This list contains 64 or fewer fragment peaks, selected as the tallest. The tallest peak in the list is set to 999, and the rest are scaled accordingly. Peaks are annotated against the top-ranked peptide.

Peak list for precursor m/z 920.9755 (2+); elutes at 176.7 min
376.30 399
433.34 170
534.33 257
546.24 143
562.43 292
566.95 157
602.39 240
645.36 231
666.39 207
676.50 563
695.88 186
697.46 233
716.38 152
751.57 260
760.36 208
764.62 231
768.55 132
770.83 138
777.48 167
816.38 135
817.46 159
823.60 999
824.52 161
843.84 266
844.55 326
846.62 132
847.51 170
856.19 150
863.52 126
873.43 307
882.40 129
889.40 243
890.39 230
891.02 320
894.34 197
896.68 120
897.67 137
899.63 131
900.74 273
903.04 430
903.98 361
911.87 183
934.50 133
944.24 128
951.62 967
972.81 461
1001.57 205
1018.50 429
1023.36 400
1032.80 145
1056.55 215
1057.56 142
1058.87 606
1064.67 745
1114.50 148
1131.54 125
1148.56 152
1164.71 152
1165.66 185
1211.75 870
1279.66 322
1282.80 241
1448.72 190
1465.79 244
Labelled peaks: y1 +K(+229.16) (376.30), y2 +W (562.43), y3 +N (676.50), y4 +F (823.60), y5 +Q (951.62), y6 +L (1064.67), y7 +F (1211.75), y8 +A (1282.80), b7 (777.48), b9 +LQ (1018.50), b10 +F (1165.66), b11 +N (1279.66), b12 +W (1465.79), b7-NH3 (760.36), b8-NH3 (873.43), b9-NH3 (1001.57), b10-NH3 (1148.56), b12-NH3 (1448.72), a6 (602.39), y4 isotope (824.52)
Assignment: LDENSAFLQFNWK(+229.16)
ID confidence: almost certain, 99%
Chemical formula: C83[13C]4H126N19[15N]O24
Precursor mass error: +0.3 ppm
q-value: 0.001
From protein: Spectrin alpha chain, non-erythrocytic 1 (SPTAN1, Q13813)
Species: Homo sapiens

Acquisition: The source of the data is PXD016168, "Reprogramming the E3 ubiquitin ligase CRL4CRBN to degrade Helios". Species of origin: Homo sapiens. Experimental condition: run type: fraction series; strain: Jurkat; material: cells; health: T-cell acute lymphoblastic leukemia cell line; time: 4 hours; tmt channels: vehicle (DMSO) x3, ALV1 1 µM, ALV2 1 µM; fraction: 22. Proteins were subjected to digestion with trypsin. Instrument and fragmentation method: Orbitrap Fusion Lumos, CID. The fragment scans are low resolution (about ±0.5 m/z).